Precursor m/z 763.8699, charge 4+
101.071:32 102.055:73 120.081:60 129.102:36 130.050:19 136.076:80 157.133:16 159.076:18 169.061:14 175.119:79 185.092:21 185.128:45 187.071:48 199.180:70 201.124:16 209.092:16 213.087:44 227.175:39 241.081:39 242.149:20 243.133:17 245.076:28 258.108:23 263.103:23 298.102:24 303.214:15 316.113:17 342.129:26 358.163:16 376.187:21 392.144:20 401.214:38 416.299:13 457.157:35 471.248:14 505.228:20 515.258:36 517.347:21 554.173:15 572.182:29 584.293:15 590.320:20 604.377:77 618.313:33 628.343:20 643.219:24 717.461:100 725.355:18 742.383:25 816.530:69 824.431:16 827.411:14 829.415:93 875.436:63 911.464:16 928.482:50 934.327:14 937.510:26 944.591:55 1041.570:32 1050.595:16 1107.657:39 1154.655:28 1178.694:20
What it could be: {"LLEDFLQEGEEPDEDDAYQVLSTLKR": 0.99}
Monoisotopic mass: 3051.4561 Da
Share of listed intensity explained: 57%
Bond coverage: 14 of 25
Protein: Cohesin subunit SA-2 (STAG2, Q8N3U4)
Organism: Homo sapiens
Observed mass: 3051.450 Da
Stretches of unproven order: E3-D4, L6-E11, P12-D16
What each peak is:
101.071 32 imm(Q)
102.055 73 imm(E)
120.081 60 imm(F)
129.102 36 ?
130.050 19 ?
136.076 80 imm(Y)
157.133 16 ?
159.076 18 ?
169.061 14 ?
175.119 79 y1
185.092 21 ?
185.128 45 ?
187.071 48 ?
199.180 70 a2
201.124 16 ?
209.092 16 ?
213.087 44 ?
227.175 39 b2
241.081 39 ?
242.149 20 ?
243.133 17 ?
245.076 28 ?
258.108 23 ?
263.103 23 ?
298.102 24 int EGE-H2O
303.214 15 y2
316.113 17 int EGE
342.129 26 int EPD
358.163 16 int LED
376.187 21 int DFL
392.144 20 int EDF
401.214 38 ?
416.299 13 y3
457.157 35 int PDED
471.248 14 b4
505.228 20 int LEDF
515.258 36 ?
517.347 21 y4
554.173 15 ?
572.182 29 int PDEDD
584.293 15 ?
590.320 20 a5
604.377 77 y5
618.313 33 b5
628.343 20 ?
643.219 24 int PDEDDA
717.461 100 y6
725.355 18 ?
742.383 25 ?
816.530 69 y7
824.431 16 ?
827.411 14 ?
829.415 93 ?
875.436 63 y15(2+)
911.464 16 ?
928.482 50 ?
934.327 14 ?
937.510 26 ?
944.591 55 y8
1041.570 32 ?
1050.595 16 ?
1107.657 39 y9
1154.655 28 ?
1178.694 20 y10

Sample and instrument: Sample from Homo sapiens. The sample: material: peripheral blood mononuclear cells; treatment: inflammatory stimulation; extract: nuclear proteins; method: Q Exactive LC-MS/MS. The protease used was trypsin. Fragmentation used: HCD.